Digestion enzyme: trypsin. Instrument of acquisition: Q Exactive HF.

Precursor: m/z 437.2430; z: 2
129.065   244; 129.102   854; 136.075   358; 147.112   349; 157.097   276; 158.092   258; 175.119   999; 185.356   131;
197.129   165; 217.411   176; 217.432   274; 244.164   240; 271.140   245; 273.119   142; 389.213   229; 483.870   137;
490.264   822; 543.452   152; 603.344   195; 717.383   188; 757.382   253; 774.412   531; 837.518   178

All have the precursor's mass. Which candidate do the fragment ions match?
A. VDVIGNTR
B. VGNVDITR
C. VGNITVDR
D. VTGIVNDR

C
Count of matched b and y ions: 2 for A, 6 for B, 8 for C and 2 for D.

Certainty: 0.99
Peak assignments: {"175.119": "y1", "129.102": "a2", "490.264": "y4", "774.412": "y7", "157.097": "b2", "158.092": "y1-NH3", "757.382": "y7-NH3", "271.140": "b3", "389.213": "y3", "603.344": "y5", "717.383": "y6", "273.119": "y2-NH3"}